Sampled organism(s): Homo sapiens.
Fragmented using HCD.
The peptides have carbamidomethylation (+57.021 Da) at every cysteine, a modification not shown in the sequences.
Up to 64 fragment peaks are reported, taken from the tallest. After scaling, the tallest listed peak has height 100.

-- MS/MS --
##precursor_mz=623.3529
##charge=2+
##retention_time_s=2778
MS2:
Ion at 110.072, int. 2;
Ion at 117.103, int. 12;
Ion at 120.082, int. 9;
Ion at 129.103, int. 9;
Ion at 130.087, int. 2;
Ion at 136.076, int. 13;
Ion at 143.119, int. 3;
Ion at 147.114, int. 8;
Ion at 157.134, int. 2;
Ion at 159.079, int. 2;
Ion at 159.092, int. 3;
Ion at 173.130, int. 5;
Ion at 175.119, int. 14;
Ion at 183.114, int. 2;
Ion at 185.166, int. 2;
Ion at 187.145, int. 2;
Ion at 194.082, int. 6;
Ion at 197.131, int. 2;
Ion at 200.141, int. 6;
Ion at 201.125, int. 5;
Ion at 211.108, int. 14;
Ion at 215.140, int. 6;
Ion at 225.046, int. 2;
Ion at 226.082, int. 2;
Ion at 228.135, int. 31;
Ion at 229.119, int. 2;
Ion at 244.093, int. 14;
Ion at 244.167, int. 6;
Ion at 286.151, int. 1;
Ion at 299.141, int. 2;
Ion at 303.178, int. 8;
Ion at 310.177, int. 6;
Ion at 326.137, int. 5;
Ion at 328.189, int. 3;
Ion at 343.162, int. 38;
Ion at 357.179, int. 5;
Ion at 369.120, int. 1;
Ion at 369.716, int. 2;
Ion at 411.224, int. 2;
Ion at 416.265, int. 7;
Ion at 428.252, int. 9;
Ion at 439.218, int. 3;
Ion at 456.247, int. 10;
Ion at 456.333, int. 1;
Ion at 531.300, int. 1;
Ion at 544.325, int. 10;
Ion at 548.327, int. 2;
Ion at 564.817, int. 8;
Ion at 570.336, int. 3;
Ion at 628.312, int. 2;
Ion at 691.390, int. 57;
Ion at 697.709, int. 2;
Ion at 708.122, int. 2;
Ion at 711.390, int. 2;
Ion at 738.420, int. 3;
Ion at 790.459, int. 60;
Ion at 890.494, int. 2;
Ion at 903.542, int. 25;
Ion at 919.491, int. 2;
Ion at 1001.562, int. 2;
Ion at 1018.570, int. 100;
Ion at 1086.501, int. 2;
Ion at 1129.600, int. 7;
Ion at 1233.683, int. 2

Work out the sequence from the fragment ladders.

Precursor: m/z 623.3529; charge: 2+; neutral mass: 1244.691 Da.

y-ion series, C-terminus onward, starting at 19.018 (water plus a proton):
y1 175.119: +156.101 = R
y2 303.178: +128.059 = Q
y3 416.265: +113.087 = L/I
y4 544.325: +128.060 = Q
y5 691.390: +147.065 = F
y6 790.459: +99.069 = V
y7 903.542: +113.083 = L/I
y8 1018.570: +115.028 = D
Last y -> MH+ (whole peptide): 227.13 = a gap that may be A + R, or L/I + N, or Q + V (this step gives no order)

From a start of one proton (1.007), the b ions read from the N-terminal end:
b2 228.135: +227.128 = a gap that may be A + R, or L/I + N, or Q + V (this step gives no order)
b3 343.162: +115.027 = D
b4 456.247: +113.085 = L/I

What the steps support is (227.128 Da)DLVFQLQR; they leave the rest open. Leu and Ile weigh the same, so both are written L.

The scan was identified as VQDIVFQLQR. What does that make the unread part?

VQ weighs 227.127, for the gap of 227.128.
The whole peptide comes to 1244.688 Da, against 1244.691 measured.

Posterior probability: 99%
Explained peaks: 175.119 is y1, 303.178 is y2, 416.265 is y3, 544.325 is y4, 691.390 is y5, 790.459 is y6, 903.542 is y7, 1018.570 is y8, 228.135 is b2, 343.162 is b3, 456.247 is b4, 286.151 is y2-NH3, 1129.600 is y9-NH3, 564.817 is y9-H2O^2+, 211.108 is b2-NH3, 326.137 is b3-NH3, 439.218 is b4-NH3, 200.141 is a2, 428.252 is a4, 201.125 is internal DI-CO, 229.119 is internal DI, 244.093 is internal QD, 328.189 is internal DIV, 357.179 is internal QDI, 120.082 is imm(F)